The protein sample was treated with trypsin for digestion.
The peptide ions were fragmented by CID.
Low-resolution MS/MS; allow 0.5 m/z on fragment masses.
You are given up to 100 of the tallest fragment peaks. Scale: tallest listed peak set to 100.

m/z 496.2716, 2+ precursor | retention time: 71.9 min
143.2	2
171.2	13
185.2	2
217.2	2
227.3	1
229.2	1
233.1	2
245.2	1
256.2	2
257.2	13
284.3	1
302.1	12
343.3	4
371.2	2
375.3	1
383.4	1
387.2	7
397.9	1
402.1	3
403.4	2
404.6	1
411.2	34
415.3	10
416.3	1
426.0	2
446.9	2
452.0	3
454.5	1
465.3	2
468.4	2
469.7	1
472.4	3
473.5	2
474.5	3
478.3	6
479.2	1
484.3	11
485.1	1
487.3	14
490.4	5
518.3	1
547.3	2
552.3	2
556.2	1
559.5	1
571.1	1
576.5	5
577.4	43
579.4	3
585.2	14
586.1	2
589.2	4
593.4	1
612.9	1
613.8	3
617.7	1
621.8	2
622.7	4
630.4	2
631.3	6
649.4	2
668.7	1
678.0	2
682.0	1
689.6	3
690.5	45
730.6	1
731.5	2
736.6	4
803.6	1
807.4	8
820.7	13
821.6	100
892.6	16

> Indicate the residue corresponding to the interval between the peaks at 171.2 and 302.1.
The match is methionine (M): gap 130.9, residue mass 131.0.

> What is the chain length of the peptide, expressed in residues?
It contains 9 residues.

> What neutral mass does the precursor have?
990.529 Da, obtained as 2 × (m/z − 1.00728).

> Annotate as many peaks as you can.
[(256.2, "y2"), (343.3, "y3"), (490.4, "y4"), (577.4, "y5"), (690.5, "y6"), (821.6, "y7"), (411.2, "y7^2"), (892.6, "y8"), (446.9, "y8^2"), (171.2, "b2"), (302.1, "b3"), (415.3, "b4"), (736.6, "b7"), (472.4, "y4-18"), (484.3, "b5-18"), (143.2, "a2"), (474.5, "a5"), (487.3, "p-18^2"), (416.3, "b4 M+1")]

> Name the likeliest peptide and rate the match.
1. VAMLSFSTK[+8.0142] (0.99)

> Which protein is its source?
Phosphate acetyltransferase (pta, P65862), residues 198 to 206.

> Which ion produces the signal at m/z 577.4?
It is y5 at m/z 577.4: the last 5 residues (SFSTK), charge 1+.

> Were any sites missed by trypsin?
Missed cleavages: none.

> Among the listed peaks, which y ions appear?
y2, y3, y4, y5, y6, y7 and y8.